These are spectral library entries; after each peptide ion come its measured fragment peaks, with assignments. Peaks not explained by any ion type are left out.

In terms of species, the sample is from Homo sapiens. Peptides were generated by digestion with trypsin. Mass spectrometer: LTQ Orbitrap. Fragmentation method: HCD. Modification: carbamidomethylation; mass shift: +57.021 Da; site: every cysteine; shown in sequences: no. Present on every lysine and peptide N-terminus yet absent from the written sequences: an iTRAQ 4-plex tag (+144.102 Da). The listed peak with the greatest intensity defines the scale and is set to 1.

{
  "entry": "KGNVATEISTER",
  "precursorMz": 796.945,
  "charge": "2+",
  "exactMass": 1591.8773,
  "peakList": [[145.108, 0.39, "whole tag"], [158.092, 0.28, "y1-NH3"], [175.118, 0.65, "y1"], [421.259, 0.77, "b6-H2O++"], [492.240, 0.73, "y4"], [494.787, 0.64, "b7++"], [588.368, 0.96, "b3"], [605.325, 1.00, "y5"], [659.443, 0.80, "a4"], [687.436, 0.97, "b4"], [758.476, 0.38, "b5"], [787.940, 0.30, "prec-H2O++"], [788.434, 0.45, "prec-NH3++"]]
}
Conf.: firm

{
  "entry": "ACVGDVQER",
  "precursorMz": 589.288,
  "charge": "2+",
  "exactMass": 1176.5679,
  "peakList": [[112.087, 0.06, "imm(R-NH3)"], [145.108, 0.28, "whole tag"], [158.092, 0.14, "y1-NH3"], [175.119, 0.17, "y1"], [188.151, 0.10, "a1"], [216.146, 0.10, "b1"], [348.182, 0.09, "a2"], [376.177, 0.16, "b2"], [432.219, 0.07, "y3"], [447.250, 0.11, "a3"], [475.245, 0.13, "b3"], [531.288, 1.00, "y4"], [646.315, 0.06, "y5"], [647.292, 0.64, "b5"], [703.336, 0.38, "y6"], [746.363, 0.11, "b6"], [802.405, 0.13, "y7"], [962.436, 0.10, "y8"]]
}
Conf.: firm

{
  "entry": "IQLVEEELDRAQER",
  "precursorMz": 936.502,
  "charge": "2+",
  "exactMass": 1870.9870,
  "peakList": [[145.109, 0.87, "whole tag"], [158.092, 0.25, "y1-NH3"], [175.119, 0.57, "y1"], [386.252, 0.82, "b2"], [471.341, 0.34, "a3"], [485.246, 0.37, "y4-H2O"], [499.337, 1.00, "b3"], [503.257, 0.75, "y4"], [598.403, 0.27, "b4"], [642.336, 0.27, "y5-NH3"], [659.361, 0.70, "y5"], [727.448, 0.33, "b5"]]
}
Conf.: firm